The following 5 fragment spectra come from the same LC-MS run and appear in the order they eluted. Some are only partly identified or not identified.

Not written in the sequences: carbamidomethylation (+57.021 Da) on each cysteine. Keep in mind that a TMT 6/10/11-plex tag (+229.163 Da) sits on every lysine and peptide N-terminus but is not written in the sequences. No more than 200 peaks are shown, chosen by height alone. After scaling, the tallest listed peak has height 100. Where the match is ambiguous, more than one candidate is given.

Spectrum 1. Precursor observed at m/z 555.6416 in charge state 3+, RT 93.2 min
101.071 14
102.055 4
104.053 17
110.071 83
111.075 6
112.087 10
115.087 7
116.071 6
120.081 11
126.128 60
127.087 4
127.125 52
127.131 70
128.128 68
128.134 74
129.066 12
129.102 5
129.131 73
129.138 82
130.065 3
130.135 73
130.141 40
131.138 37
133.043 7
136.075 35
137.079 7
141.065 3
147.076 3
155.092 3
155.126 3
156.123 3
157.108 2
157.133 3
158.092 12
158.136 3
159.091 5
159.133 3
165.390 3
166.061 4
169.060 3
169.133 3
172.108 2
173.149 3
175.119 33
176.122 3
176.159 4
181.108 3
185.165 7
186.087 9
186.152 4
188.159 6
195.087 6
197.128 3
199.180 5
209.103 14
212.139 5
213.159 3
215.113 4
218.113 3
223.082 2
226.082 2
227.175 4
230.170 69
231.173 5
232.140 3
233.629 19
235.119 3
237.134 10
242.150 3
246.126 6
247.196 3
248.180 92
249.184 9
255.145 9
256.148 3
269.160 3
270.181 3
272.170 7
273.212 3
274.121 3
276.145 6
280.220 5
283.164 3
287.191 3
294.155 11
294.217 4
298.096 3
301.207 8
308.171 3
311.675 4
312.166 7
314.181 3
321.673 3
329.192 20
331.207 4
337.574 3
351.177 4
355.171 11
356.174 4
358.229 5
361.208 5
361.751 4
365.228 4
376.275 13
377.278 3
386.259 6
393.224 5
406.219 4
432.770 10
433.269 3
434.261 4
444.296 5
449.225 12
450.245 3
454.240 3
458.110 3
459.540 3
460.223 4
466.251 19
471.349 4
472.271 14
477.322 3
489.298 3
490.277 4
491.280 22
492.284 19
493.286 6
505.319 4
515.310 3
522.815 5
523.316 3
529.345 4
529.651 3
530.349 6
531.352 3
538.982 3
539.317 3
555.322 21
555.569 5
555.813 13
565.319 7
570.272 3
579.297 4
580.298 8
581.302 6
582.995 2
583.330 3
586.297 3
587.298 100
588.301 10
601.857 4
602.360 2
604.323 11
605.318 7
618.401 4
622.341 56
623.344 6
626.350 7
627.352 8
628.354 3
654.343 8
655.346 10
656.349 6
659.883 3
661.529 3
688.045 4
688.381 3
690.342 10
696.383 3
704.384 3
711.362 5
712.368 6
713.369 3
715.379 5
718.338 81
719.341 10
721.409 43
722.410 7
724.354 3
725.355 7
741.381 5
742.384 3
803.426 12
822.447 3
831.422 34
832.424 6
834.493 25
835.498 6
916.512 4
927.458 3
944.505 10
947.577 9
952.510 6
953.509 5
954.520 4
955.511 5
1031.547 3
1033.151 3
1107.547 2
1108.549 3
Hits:
  AGNN(+0.98)MLLVGVHGPR - confident, 98%
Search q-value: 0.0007 | Species: Mus musculus
Peak annotations: 175.119 = y1 +R; 272.170 = y2 +P; 329.192 = y3 +G; 466.251 = y4 +H; 233.629 = y4++; 565.319 = y5 +V; 283.164 = y5++; 622.341 = y6 +G; 311.675 = y6++; 721.409 = y7 +V; 361.208 = y7++; 834.493 = y8 +L; 947.577 = y9 +L; 654.343 = y12++ +NN(+0.98)M; 301.207 = b1 +A; 358.229 = b2 +G; 472.271 = b3 +N; 587.298 = b4 +N(+0.98); 718.338 = b5 +M; 831.422 = b6 +L; 944.505 = b7 +L; 157.108 = y1-H2O; 158.092 = y1-NH3; 255.145 = y2-NH3; 312.166 = y3-NH3; 449.225 = y4-NH3; 605.318 = y6-NH3; 704.384 = y7-NH3; 570.272 = b4-NH3; 273.212 = a1; 690.342 = a5; 803.426 = a6; 916.512 = a7; 185.165 = LV-CO internal; 195.087 = HG internal; 199.180 = LL-CO internal; 213.159 = LV internal; 227.175 = LL internal; 237.134 = VH internal; 270.181 = LVG internal; 294.155 = GVH internal; 351.177 = GVHG internal; 393.224 = VGVH internal; 104.053 = imm M; 110.071 = imm H; 112.087 = imm R-NH3; 230.170 = cleaved tag; 126.128 = reporter; 127.125 = reporter; 127.131 = reporter; 128.128 = reporter; 128.134 = reporter; 129.131 = reporter; 129.138 = reporter; 130.135 = reporter; 130.141 = reporter; 131.138 = reporter; 111.075 = imm H iso1; 176.122 = y1 iso1; 231.173 = cleaved tag iso1; 256.148 = y2-NH3 iso1; 588.301 = b4 iso1; 623.344 = y6 iso1; 719.341 = b5 iso1; 722.410 = y7 iso1; 832.424 = b6 iso1; 835.498 = y8 iso1

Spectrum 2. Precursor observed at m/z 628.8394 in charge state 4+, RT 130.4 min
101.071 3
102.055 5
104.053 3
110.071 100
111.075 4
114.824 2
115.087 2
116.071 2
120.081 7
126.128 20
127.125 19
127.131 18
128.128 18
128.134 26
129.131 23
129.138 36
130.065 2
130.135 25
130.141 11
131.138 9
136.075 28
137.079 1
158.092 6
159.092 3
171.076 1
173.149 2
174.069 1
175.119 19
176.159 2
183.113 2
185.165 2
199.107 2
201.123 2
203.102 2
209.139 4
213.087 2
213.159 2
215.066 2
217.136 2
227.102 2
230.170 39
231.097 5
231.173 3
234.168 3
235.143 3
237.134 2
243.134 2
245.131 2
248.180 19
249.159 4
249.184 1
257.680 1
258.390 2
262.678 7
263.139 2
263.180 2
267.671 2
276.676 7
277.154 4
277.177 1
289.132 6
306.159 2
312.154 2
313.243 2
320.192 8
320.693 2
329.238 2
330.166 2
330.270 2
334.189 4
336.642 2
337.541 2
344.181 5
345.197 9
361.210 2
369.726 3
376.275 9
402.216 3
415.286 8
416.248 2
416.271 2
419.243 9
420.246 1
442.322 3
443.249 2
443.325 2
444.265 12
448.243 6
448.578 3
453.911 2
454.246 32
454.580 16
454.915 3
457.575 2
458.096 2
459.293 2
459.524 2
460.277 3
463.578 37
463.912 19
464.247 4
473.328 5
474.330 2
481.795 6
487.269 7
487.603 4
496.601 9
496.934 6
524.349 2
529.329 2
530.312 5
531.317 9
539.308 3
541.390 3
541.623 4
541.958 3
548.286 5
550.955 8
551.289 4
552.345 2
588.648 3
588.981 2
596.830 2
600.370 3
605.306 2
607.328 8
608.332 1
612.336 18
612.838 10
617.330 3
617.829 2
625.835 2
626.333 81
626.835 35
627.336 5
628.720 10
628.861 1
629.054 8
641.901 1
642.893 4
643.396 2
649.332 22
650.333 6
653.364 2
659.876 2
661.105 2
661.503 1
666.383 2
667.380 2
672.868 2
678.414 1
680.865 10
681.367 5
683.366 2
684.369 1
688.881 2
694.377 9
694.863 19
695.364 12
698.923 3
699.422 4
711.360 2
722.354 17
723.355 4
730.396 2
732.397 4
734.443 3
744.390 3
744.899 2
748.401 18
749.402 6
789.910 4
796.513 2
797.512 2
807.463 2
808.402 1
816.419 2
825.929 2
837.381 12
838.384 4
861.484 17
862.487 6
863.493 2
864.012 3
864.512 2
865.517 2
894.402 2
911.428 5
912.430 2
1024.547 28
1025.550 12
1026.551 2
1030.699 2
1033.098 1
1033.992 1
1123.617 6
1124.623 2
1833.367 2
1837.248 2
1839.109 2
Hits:
  DVYDDGKHVYLVTELMR with an M+1 precursor - confident, 99%
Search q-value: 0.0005 | Species: Mus musculus
Peak annotations: 175.119 = y1 +R; 306.159 = y2 +M; 419.243 = y3 +L; 548.286 = y4 +E; 649.332 = y5 +T; 748.401 = y6 +V; 861.484 = y7 +L; 1024.547 = y8 +Y; 1123.617 = y9 +V; 345.197 = b1 +D; 444.265 = b2 +V; 607.328 = b3 +Y; 722.354 = b4 +D; 837.381 = b5 +D; 894.402 = b6 +G; 626.333 = b7++ +K; 694.863 = b8++ +H; 463.578 = b8+++; 744.390 = b9++ +V; 496.601 = b9+++; 825.929 = b10++ +Y; 550.955 = b10+++; 588.648 = b11+++ +L; 158.092 = y1-NH3; 289.132 = y2-NH3; 402.216 = y3-NH3; 730.396 = y6-H2O; 617.330 = b7-H2O++; 416.271 = a2; 183.113 = VT-H2O internal; 185.165 = LV-CO internal; 201.123 = VT internal; 203.102 = TE-CO internal; 209.139 = HV-CO internal; 213.087 = TE-H2O internal; 213.159 = LV internal; 217.136 = LM-CO internal; 231.097 = TE internal; 235.143 = VY-CO internal; 237.134 = HV internal; 243.134 = EL internal; 245.131 = LM internal; 249.159 = YL-CO internal; 263.139 = VY internal; 277.154 = YL internal; 312.154 = VTE-H2O internal; 330.166 = VTE internal; 344.181 = TEL internal; 415.286 = GK internal; 443.249 = LVTE internal; 530.312 = DGK internal; 552.345 = GKH internal; 102.055 = imm E; 104.053 = imm M; 110.071 = imm H; 136.075 = imm Y; 230.170 = cleaved tag; 126.128 = reporter; 127.125 = reporter; 127.131 = reporter; 128.128 = reporter; 128.134 = reporter; 129.131 = reporter; 129.138 = reporter; 130.135 = reporter; 130.141 = reporter; 131.138 = reporter; 111.075 = imm H iso1; 137.079 = imm Y iso1; 231.173 = cleaved tag iso1; 420.246 = y3 iso1; 463.912 = b8+++ iso1; 464.247 = b8+++ iso2; 496.934 = b9+++ iso1; 531.317 = DGK internal iso1; 551.289 = b10+++ iso1; 588.981 = b11+++ iso1; 608.332 = b3 iso1; 617.829 = b7-H2O++ iso1; 626.835 = b7++ iso1; 627.336 = b7++ iso2; 650.333 = y5 iso1; 695.364 = b8++ iso1; 723.355 = b4 iso1; 749.402 = y6 iso1; 838.384 = b5 iso1; 862.487 = y7 iso1; 863.493 = y7 iso2; 1025.550 = y8 iso1; 1026.551 = y8 iso2; 1124.623 = y9 iso1

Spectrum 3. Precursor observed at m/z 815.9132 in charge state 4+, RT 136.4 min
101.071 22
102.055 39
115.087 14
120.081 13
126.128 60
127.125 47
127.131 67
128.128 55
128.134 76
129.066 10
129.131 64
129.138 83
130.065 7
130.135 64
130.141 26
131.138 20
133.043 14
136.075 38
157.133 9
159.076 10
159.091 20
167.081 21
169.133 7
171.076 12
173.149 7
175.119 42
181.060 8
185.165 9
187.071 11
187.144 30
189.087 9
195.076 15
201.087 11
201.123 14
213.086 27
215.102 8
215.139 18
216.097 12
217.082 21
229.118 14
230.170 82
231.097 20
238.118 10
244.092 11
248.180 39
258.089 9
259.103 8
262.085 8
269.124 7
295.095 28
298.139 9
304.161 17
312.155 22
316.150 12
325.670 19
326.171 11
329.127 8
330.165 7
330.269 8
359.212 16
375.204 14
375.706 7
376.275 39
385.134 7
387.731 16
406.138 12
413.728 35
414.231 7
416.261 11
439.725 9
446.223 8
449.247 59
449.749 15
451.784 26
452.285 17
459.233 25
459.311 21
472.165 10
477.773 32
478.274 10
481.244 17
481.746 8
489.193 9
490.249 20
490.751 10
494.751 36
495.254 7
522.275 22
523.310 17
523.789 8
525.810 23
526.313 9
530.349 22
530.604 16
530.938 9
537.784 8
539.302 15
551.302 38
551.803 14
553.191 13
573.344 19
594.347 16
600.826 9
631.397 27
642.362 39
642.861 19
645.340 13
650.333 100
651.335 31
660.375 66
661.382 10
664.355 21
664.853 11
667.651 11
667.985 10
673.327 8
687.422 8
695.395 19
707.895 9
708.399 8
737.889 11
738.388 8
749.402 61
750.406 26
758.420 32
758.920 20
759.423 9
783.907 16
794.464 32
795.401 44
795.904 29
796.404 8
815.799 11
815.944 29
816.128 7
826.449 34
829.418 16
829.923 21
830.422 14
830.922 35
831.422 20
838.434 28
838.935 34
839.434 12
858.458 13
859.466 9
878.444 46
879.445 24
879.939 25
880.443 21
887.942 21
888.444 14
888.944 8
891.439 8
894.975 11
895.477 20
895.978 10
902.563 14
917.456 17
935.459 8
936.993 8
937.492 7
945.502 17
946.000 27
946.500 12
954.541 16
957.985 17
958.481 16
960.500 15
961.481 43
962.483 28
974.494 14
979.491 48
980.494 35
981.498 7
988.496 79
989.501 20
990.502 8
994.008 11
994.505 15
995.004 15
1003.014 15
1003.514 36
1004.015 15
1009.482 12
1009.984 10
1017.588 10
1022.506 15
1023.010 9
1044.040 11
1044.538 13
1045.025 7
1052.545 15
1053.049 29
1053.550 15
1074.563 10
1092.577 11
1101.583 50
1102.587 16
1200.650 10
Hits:
  EYQVETIVDTLCTN(+0.98)M(+15.99)LSDKEQLR - likely, 80%
  EYQVETIVDTLCTNM(+15.99)LSDKEQLR with an M+1 precursor - unlikely, 10%
Species: Mus musculus
Peak annotations for the first candidate: 175.119 = y1 +R; 416.261 = y3 +QL; 902.563 = y5 +KE; 451.784 = y5++; 1017.588 = y6 +D; 359.212 = b1 +E; 522.275 = b2 +Y; 650.333 = b3 +Q; 749.402 = b4 +V; 878.444 = b5 +E; 979.491 = b6 +T; 1092.577 = b7 +I; 961.481 = b6-H2O; 1074.563 = b7-H2O; 101.071 = imm Q; 102.055 = imm E; 133.043 = imm C(cam); 136.075 = imm Y; 230.170 = cleaved tag; 126.128 = reporter; 127.125 = reporter; 127.131 = reporter; 128.128 = reporter; 128.134 = reporter; 129.131 = reporter; 129.138 = reporter; 130.135 = reporter; 130.141 = reporter; 131.138 = reporter; 452.285 = y5++ iso1; 651.335 = b3 iso1; 750.406 = b4 iso1; 879.445 = b5 iso1; 880.443 = b5 iso2; 962.483 = b6-H2O iso1; 980.494 = b6 iso1; 981.498 = b6 iso2

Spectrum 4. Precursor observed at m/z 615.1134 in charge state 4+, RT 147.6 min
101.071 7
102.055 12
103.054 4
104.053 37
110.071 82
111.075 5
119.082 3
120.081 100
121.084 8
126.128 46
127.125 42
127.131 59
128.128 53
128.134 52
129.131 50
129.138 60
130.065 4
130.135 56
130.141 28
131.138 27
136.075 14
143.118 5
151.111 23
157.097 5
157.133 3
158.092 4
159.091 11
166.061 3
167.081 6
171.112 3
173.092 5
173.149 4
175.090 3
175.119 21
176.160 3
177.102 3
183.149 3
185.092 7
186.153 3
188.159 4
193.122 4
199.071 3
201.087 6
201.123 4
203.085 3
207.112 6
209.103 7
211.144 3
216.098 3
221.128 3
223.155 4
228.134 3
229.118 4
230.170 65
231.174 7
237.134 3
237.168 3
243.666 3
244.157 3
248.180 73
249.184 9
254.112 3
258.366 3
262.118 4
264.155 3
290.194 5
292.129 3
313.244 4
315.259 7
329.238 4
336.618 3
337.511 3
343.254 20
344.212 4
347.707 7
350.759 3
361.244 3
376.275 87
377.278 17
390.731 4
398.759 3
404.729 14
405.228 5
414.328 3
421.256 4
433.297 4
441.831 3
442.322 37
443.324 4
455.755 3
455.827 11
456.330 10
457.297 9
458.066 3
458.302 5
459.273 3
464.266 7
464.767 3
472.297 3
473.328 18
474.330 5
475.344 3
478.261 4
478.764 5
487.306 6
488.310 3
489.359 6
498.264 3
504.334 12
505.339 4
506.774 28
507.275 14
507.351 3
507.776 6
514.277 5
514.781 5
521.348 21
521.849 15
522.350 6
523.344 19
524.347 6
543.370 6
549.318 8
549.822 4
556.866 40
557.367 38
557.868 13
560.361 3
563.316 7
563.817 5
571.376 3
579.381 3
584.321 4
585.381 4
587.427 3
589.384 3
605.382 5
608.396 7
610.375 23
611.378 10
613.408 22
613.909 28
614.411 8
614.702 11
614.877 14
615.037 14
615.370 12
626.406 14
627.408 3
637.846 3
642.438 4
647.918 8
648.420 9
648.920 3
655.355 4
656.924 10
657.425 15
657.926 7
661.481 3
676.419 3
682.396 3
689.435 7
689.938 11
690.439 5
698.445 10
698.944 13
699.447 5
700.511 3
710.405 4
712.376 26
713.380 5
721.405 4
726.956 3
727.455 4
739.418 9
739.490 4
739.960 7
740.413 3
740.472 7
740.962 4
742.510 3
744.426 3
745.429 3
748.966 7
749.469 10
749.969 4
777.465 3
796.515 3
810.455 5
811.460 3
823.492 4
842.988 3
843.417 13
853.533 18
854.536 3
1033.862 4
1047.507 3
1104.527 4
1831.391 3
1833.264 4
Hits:
  KLPLMALSTTMAESFK with an M+2 precursor - confident, 98%
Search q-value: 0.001
Peak annotations: 376.275 = y1 +K; 523.344 = y2 +F; 610.375 = y3 +S; 739.418 = y4 +E; 810.455 = y5 +A; 587.427 = b1 +K; 700.511 = b2 +L; 350.759 = b2++; 455.827 = b4++ +PL; 521.348 = b5++ +M; 556.866 = b6++ +A; 613.408 = b7++ +L; 656.924 = b8++ +S; 823.492 = b11++ +TTM; 721.405 = y4-H2O; 647.918 = b8-H2O++; 698.445 = b9-H2O++; 748.966 = b10-H2O++; 102.055 = imm E; 104.053 = imm M; 120.081 = imm F; 230.170 = cleaved tag; 126.128 = reporter; 127.125 = reporter; 127.131 = reporter; 128.128 = reporter; 128.134 = reporter; 129.131 = reporter; 129.138 = reporter; 130.135 = reporter; 130.141 = reporter; 131.138 = reporter; 121.084 = imm F iso1; 231.174 = cleaved tag iso1; 377.278 = y1 iso1; 456.330 = b4++ iso1; 521.849 = b5++ iso1; 522.350 = b5++ iso2; 524.347 = y2 iso1; 557.367 = b6++ iso1; 557.868 = b6++ iso2; 611.378 = y3 iso1; 613.909 = b7++ iso1; 614.411 = b7++ iso2; 648.420 = b8-H2O++ iso1; 648.920 = b8-H2O++ iso2; 657.425 = b8++ iso1; 657.926 = b8++ iso2; 698.944 = b9-H2O++ iso1; 699.447 = b9-H2O++ iso2; 749.469 = b10-H2O++ iso1; 749.969 = b10-H2O++ iso2; 811.460 = y5 iso1

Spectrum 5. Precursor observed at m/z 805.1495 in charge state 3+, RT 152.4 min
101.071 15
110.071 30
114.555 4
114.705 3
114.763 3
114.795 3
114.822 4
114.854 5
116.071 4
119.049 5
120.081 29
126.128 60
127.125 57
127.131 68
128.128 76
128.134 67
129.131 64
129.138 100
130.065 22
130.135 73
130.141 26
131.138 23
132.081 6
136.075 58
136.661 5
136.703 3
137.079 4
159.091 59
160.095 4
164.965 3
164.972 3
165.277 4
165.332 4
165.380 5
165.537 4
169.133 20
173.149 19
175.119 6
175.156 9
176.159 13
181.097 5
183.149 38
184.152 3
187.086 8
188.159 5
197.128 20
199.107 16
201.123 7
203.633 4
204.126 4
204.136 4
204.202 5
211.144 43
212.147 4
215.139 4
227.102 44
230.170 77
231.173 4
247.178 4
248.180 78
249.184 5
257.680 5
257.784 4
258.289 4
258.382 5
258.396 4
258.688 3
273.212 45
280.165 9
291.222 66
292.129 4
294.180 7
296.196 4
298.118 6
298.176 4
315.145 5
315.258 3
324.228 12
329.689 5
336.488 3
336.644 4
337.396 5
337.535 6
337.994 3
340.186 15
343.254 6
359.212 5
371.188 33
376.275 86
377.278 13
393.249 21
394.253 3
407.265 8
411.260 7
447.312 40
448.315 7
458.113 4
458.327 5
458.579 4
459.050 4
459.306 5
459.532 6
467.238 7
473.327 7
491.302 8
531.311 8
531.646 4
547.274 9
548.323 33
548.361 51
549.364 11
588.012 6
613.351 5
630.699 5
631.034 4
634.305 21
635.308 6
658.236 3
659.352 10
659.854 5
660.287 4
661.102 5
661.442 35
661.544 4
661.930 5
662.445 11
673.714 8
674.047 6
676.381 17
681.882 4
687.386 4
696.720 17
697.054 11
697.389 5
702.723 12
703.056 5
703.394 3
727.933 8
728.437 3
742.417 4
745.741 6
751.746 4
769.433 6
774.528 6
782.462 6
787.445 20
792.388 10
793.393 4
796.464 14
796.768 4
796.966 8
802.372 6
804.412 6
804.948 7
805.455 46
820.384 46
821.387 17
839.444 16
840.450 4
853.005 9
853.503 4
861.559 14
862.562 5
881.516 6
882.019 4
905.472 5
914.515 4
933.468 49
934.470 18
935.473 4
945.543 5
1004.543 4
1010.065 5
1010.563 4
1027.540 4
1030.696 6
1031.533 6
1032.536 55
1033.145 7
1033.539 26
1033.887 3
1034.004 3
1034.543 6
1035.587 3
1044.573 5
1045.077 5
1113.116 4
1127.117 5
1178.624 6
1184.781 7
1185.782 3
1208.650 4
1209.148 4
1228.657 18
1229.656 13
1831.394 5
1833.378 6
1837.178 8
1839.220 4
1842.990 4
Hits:
  EGMSWIVPVPLLSLLTAK with an M+1 precursor - confident, 99%
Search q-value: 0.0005
Peak annotations: 376.275 = y1 +K; 447.312 = y2 +A; 548.361 = y3 +T; 661.442 = y4 +L; 774.528 = y5 +L; 861.559 = y6 +S; 1184.781 = y9 +PLL; 359.212 = b1 +E; 547.274 = b3 +GM; 634.305 = b4 +S; 820.384 = b5 +W; 933.468 = b6 +I; 1032.536 = b7 +V; 1228.657 = b9 +PV; 802.372 = b5-H2O; 792.388 = a5; 905.472 = a6; 1004.543 = a7; 294.180 = PVP internal; 296.196 = VPV internal; 324.228 = PLL internal; 393.249 = VPVP internal; 407.265 = PVPL internal; 411.260 = PLLS internal; 159.091 = imm W; 230.170 = cleaved tag; 126.128 = reporter; 127.125 = reporter; 127.131 = reporter; 128.128 = reporter; 128.134 = reporter; 129.131 = reporter; 129.138 = reporter; 130.135 = reporter; 130.141 = reporter; 131.138 = reporter; 160.095 = imm W iso1; 231.173 = cleaved tag iso1; 377.278 = y1 iso1; 394.253 = VPVP internal iso1; 448.315 = y2 iso1; 549.364 = y3 iso1; 635.308 = b4 iso1; 662.445 = y4 iso1; 793.393 = a5 iso1; 821.387 = b5 iso1; 862.562 = y6 iso1; 934.470 = b6 iso1; 935.473 = b6 iso2; 1033.539 = b7 iso1; 1034.543 = b7 iso2; 1185.782 = y9 iso1; 1229.656 = b9 iso1

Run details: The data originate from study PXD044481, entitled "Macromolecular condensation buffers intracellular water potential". The sample was obtained from Mus musculus. Recorded for this sample: material: primary lung fibroblasts; tmt channels: control, hypoosmotic, hyperosmotic, low temperature, high temperature (duplicates) mixed in one run. Digestion: trypsin. Setup: Q Exactive, HCD.